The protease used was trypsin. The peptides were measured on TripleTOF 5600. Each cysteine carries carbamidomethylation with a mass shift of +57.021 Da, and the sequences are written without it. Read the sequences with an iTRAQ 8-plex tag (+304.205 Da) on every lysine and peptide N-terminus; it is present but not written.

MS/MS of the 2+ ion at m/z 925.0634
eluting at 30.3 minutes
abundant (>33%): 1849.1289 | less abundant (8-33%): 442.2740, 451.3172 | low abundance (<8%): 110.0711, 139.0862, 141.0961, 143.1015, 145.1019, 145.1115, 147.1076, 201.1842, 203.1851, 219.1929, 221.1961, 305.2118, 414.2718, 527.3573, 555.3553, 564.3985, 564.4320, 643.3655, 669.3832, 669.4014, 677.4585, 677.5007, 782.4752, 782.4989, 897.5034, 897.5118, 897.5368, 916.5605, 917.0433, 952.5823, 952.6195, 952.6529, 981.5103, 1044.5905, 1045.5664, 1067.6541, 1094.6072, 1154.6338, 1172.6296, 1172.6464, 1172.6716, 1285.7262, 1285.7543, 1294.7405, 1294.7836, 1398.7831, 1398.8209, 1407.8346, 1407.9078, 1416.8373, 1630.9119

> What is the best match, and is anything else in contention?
{"HLNLDFQLIK": "confident, 99%"}

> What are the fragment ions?
1849.1289  precursor
451.3172  y1
442.2740  b1
1398.8209  b9
555.3553  b2
305.2118  cleaved tag
669.4014  b3
414.2718  a1
952.6195  y5
1172.6296  b7
564.3985  y2
916.5605  precursor-NH3++
1285.7262  b8
1407.8346  y9
1044.5905  b6
1067.6541  y6
782.4752  b4
1294.7836  y8
897.5118  b5
527.3573  a2
110.0711  imm. H
643.3655  b8++
1154.6338  b7-H2O

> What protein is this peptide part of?
Large ribosomal subunit protein uL6 alpha-beta domain-containing protein (Ahy_A07g032993, A0A444YAE6), residues 40 to 49; it is shared, with other genes numbering 3.

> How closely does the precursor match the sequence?
Compared with the calculated m/z (925.0614), the error amounts to +2.1 ppm.

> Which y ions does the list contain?
y1, y2, y5, y6, y8 and y9.

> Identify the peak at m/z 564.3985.
Ion y2 is the peak at m/z 564.3985: the last 2 residues (IK), charge 1+.